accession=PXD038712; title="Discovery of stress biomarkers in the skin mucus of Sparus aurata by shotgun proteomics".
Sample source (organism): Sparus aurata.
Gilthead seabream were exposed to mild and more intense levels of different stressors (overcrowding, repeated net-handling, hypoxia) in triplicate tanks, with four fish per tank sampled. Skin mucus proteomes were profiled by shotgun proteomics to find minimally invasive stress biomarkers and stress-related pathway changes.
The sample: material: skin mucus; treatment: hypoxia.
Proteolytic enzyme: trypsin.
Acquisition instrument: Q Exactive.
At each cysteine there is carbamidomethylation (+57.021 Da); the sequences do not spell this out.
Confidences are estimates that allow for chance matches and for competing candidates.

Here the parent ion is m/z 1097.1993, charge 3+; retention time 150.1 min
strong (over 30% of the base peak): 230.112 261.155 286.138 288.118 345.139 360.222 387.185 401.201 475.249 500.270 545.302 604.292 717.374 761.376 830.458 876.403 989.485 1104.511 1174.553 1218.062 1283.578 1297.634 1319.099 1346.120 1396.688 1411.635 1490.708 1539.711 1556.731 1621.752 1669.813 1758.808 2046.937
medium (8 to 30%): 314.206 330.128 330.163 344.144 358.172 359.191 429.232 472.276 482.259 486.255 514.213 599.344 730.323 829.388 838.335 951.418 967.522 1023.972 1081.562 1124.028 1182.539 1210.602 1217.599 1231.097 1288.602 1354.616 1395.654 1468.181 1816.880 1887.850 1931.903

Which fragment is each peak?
[(261.16, "y2"), (360.22, "y3"), (475.25, "y4"), (604.29, "y5"), (717.37, "y6"), (359.19, "y6++"), (830.46, "y7"), (967.52, "y8"), (1081.56, "y9"), (1210.60, "y10"), (1297.63, "y11"), (1556.73, "y13"), (1669.81, "y14"), (1816.88, "y15"), (1931.90, "y16"), (2046.94, "y17"), (1023.97, "y17++"), (1124.03, "y19++"), (1174.55, "y20++"), (1231.10, "y21++"), (1288.60, "y22++"), (1346.12, "y23++"), (1395.65, "y24++"), (314.21, "b3"), (429.23, "b4"), (500.27, "b5"), (829.39, "b8"), (1539.71, "y13-NH3"), (482.26, "b5-H2O"), (472.28, "a5"), (286.14, "internal DAV"), (288.12, "internal TDA"), (330.13, "internal VDD"), (330.16, "internal LTD"), (344.14, "internal DDI"), (387.19, "internal TDAV"), (401.20, "internal LTDA")]

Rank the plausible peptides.
- VLTDAVDDITSIDDFLCVSENHILEDVNK - very strong

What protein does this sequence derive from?
Catenin alpha-1 (ctnna1, A0A671TZE5), residues 565 to 593.

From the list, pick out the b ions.
b3, b4, b5 and b8.